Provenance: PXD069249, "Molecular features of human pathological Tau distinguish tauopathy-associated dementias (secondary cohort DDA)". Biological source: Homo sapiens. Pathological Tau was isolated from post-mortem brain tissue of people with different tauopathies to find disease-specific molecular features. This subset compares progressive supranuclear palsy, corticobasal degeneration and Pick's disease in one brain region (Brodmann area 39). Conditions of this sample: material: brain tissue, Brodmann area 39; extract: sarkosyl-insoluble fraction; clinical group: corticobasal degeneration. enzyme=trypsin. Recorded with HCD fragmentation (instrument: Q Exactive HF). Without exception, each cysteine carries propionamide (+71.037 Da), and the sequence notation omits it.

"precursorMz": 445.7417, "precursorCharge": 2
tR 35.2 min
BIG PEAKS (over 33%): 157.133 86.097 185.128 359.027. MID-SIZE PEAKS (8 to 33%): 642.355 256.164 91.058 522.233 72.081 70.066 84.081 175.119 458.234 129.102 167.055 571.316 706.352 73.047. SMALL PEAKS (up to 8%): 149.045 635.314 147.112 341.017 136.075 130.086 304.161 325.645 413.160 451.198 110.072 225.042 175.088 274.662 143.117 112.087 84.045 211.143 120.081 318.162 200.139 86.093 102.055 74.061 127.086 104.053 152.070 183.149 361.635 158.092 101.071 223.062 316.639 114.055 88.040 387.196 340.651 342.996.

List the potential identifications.
  ALALAM(+15.99)ER | 99%

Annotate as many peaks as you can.
| m/z | ion |
|---|---|
| 175.119 | y1 |
| 304.161 | y2 |
| 451.198 | y3 |
| 522.233 | y4 |
| 635.314 | y5 |
| 318.162 | y5++ |
| 706.352 | y6 |
| 185.128 | b2 |
| 256.164 | b3 |
| 158.092 | y1-NH3 |
| 387.196 | y3-CH4SO |
| 458.234 | y4-CH4SO |
| 571.316 | y5-CH4SO |
| 642.355 | y6-CH4SO |
| 157.133 | a2 |
| 84.045 | Imm-E-H2O |
| 86.097 | Imm-L/I |
| 102.055 | Imm-E |
| 104.053 | Imm-M |
| 112.087 | Imm-R-NH3 |

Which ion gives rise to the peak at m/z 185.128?
The annotation at m/z 185.128 is b2, which stands for the first 2 residues (AL), charge 1+.